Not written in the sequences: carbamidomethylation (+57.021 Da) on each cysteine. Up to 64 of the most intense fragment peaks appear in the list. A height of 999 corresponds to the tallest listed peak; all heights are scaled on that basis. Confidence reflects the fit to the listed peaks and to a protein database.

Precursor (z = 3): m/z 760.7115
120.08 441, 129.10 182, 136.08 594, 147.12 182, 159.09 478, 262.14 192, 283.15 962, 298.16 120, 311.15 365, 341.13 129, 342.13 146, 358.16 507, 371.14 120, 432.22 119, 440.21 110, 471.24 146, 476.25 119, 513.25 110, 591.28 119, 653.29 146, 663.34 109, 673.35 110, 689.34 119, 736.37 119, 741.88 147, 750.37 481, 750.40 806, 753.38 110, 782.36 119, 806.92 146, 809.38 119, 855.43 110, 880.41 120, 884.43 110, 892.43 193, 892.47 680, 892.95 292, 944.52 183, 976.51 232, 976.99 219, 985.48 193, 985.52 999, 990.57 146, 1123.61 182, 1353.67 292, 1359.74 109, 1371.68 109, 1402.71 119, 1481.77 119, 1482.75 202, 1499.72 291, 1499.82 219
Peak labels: [(147.12, "y1 +K"), (262.14, "y2 +D"), (663.34, "y6"), (944.52, "y9 +PLA"), (673.35, "y12^2 +MNR"), (1402.71, "y13 +G"), (750.40, "y14^2 +P"), (806.92, "y15^2 +L"), (892.47, "y17^2 +GN"), (985.52, "y18^2 +W"), (311.15, "b2 +YF"), (129.10, "y1-H2O"), (1481.77, "y14-H2O"), (1482.75, "y14-NH3"), (741.88, "y14-NH3^2"), (855.43, "y16-NH3^2"), (976.51, "y18-H2O^2"), (976.99, "y18-NH3^2"), (283.15, "a2"), (358.16, "int. WGN"), (471.24, "int. WGNL"), (120.08, "imm F"), (136.08, "imm Y"), (159.09, "imm W")]
Potential peptides:
1. YFWGNLPGMNRPLASTVNDK | high
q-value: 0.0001; From protein: DNA (cytosine-5)-methyltransferase 3A (DNMT3A, Q9Y6K1); Protein's organism: Homo sapiens; Residues the ladder does not order: Y1-F2, G4-N5, M9-R11, P12-A14, S15-N18

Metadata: The biological material was derived from Homo sapiens. The sample: material: induced pluripotent stem cells; strain: 32R1-P32. The protein sample was treated with trypsin for digestion. Instrument used: TripleTOF 5600.